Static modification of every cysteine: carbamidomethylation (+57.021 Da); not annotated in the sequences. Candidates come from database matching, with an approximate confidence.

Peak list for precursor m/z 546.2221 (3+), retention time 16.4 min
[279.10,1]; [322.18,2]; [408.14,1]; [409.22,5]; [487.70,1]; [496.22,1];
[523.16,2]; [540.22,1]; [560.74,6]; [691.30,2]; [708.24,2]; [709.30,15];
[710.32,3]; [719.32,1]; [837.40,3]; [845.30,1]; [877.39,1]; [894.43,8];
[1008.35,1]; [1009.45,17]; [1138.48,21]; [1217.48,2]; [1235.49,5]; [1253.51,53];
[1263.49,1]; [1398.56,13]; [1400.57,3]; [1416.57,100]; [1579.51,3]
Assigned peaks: 322.18 = y2 +FR, 409.22 = y3 +S, 837.40 = y6 +QYH, 1009.45 = y8 +DG, 1138.48 = y9 +E, 1253.51 = y10 +D, 1416.57 = y11 +Y, 877.39 = y7-NH3, 496.22 = y8-H2O++, 560.74 = y9-H2O++, 1235.49 = y10-H2O, 1398.56 = y11-H2O, 540.22 = precursor-H2O+++, 279.10 = internal YD, 408.14 = internal YDE, 523.16 = internal YDED
Candidate: GYYDEDGQYHSFR
Probability: 0.99
Alternative assignments: none close
Mods: none
Molecular formula: C73H93N19O25
Monoisotopic mass: 1635.6590 Da
Mass error: -8.9 ppm
Explained intensity: 84%
Bond coverage: 7 of 12
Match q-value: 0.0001
Protein match: Translation initiation factor 5A-like N-terminal domain-containing protein (PDIGIT_LOCUS13997, A0A9W4UTE0)
Specificity: one end was not made by the enzyme

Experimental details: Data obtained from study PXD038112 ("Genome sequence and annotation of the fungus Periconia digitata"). Taxon: Periconia digitata. Sample conditions: strain: Y3 (CNCM I-4278); material: mycelium. Cleaved with trypsin. Acquisition was done on timsTOF Pro.